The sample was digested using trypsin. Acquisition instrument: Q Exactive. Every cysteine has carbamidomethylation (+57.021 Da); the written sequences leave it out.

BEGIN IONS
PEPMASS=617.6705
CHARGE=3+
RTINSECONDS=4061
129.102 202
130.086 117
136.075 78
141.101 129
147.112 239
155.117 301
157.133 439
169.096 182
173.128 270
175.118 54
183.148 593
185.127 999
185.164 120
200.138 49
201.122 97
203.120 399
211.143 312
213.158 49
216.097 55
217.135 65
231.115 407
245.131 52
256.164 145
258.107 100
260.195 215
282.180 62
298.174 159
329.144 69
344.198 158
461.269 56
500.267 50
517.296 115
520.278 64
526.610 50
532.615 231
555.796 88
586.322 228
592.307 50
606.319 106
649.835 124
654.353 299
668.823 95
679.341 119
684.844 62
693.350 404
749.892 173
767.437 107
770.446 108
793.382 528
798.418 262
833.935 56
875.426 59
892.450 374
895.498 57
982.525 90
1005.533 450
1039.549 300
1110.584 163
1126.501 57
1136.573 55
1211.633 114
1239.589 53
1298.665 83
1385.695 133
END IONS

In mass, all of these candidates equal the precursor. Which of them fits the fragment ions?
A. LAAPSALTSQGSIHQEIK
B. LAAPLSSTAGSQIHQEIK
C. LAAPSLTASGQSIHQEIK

LAAPLSSTAGSQIHQEIK, choice B.

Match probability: 99%
Peaks accounted for:
mz,ion
147.112,y1
260.195,y2
517.296,y4
654.353,y5
767.437,y6
895.498,y7
982.525,y8
1039.549,y9
520.278,y9++
1110.584,y10
555.796,y10++
1211.633,y11
606.319,y11++
1298.665,y12
649.835,y12++
1385.695,y13
693.350,y13++
749.892,y14++
798.418,y15++
532.615,y15+++
833.935,y16++
185.127,b2
256.164,b3
129.102,y1-H2O
130.086,y1-NH3
500.267,y4-NH3
684.844,y13-NH3++
157.133,a2
141.101,int(AP-CO)
169.096,int(AP)
173.128,int(LS-CO)
183.148,int(PL-CO)
201.122,int(LS)
211.143,int(PL)
216.097,int(SQ)
258.107,int(QE)
282.180,int(APL)
298.174,int(PLS)
Likely co-fragmented peptide: VMLVNSMNTVK (2+), giving b2 231.115, b3 344.198, y4 461.269, y5 592.307, y6 679.341, y7 793.382, y8 892.450, y9 1005.533, y10 1136.573